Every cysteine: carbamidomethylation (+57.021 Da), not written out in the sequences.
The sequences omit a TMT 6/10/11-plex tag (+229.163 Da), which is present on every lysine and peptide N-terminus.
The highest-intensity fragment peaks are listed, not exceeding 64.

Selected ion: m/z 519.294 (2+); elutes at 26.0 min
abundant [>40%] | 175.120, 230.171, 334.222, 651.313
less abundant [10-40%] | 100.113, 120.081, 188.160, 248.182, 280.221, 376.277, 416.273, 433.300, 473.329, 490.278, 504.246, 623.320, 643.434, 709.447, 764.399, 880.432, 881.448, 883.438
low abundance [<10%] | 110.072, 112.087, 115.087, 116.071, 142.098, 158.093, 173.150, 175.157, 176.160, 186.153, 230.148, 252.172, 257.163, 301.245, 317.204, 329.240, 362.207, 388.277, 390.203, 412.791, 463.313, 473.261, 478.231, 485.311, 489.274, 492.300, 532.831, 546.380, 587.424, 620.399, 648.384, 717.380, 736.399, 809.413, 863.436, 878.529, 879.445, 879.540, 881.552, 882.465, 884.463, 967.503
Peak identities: 175.120 -> y1 +R; 648.384 -> y6; 390.203 -> b1 +C; 504.246 -> b3 +GG; 651.313 -> b4 +F; 764.399 -> b5 +L; 158.093 -> y1-NH3; 257.163 -> y2-NH3; 362.207 -> a1; 623.320 -> a4; 736.399 -> a5; 112.087 -> Imm-R-NH3; 120.081 -> Imm-F; 230.171 -> cleaved tag
First choice: CGGFLVR
How sure: very likely
Not ruled out: nothing close
Calculated mass: 1036.5691 Da
Backbone bonds with an ion: 5 of 6
Source protein: Cathepsin G (CTSG, P08311)
Measured neutral mass: 1036.573 Da
Residues the ladder does not order: none

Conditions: Sample species: Homo sapiens. Conditions of this sample: run type: fraction series; material: synovial tissue; mixed groups: rheumatoid arthritis pools and osteoarthritis pools; extract: high pH reversed-phase peptide fraction. Protein digestion was performed with trypsin. Fragmentation was carried out by HCD, with Q Exactive as the instrument.